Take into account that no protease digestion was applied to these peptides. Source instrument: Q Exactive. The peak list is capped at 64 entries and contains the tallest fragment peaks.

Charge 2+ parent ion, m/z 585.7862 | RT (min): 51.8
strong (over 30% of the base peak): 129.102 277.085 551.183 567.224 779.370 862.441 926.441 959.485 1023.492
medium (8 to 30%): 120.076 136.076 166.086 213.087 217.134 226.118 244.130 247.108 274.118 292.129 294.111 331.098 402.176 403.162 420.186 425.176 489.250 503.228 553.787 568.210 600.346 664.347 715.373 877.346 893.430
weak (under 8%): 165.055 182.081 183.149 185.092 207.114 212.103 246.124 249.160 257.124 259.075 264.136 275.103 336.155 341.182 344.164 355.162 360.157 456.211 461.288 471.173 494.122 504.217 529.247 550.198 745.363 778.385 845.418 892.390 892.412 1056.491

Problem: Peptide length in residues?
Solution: 9 residues.

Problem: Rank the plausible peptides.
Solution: {"FPFDTRQM(+15.99)L": "highly likely, 90%", "PFDTRQM(+15.99)LF": "less likely, 10%"}

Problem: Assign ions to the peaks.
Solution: 664.347 (y5+); 779.370 (y6+); 926.441 (y7+); 1023.492 (y8+); 600.346 (y5-CH4SO+); 715.373 (y6-CH4SO+); 862.441 (y7-CH4SO+); 217.134 (a2+); 553.787 (precursor-CH4SO++); 360.157 (PFD internal); 745.363 (PFDTRQ internal)

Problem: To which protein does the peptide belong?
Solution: E3 ubiquitin-protein ligase TRIP12 (TRIP12, Q14669), residues 1542 to 1550.

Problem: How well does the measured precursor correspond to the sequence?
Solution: m/z (calc) = 585.7842; error = +3.3 ppm.

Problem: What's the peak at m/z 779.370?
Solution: Assignment for m/z 779.370: y6+, i.e. the last 6 residues (DTRQML), charge 1+.

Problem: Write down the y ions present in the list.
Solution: y5, y6, y7 and y8.